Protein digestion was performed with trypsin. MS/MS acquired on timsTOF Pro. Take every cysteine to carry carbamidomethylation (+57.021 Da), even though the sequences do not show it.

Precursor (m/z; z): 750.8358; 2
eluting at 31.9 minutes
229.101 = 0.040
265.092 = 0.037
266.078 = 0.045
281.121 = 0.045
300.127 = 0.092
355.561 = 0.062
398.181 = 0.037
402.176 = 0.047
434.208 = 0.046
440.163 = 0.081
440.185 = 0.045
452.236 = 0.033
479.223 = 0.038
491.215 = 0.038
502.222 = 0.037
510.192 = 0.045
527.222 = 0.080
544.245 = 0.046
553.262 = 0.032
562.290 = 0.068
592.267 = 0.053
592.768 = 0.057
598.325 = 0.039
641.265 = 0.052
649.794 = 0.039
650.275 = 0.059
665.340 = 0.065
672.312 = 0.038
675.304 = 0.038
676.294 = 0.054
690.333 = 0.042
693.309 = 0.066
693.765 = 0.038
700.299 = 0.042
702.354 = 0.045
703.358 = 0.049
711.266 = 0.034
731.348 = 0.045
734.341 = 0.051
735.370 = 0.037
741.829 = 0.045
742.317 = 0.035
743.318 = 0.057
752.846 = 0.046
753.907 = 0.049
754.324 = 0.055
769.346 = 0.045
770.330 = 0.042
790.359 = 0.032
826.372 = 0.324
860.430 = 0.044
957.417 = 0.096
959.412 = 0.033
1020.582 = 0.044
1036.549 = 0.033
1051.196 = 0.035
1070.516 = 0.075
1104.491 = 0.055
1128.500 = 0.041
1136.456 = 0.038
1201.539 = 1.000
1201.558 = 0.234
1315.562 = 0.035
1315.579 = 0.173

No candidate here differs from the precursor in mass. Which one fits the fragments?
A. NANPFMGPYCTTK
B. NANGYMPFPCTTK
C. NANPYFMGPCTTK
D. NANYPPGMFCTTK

NANPFMGPYCTTK, candidate A. Matched b and y ions by option: 10 for A, 3 for B, 4 for C and 3 for D.

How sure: 0.99
Annotated peaks: b3 300.13; b5-NH3 527.22; b5 544.25; y10-H2O 2+ 592.27; y10-NH3 2+ 592.77; y5 672.31; b6 675.30; PFMGPY internal 693.31; precursor-H2O 2+ 741.83; precursor-NH3 2+ 742.32; y6 769.35; y7 826.37; y8 957.42; y9 1104.49; y10 1201.54; y11 1315.58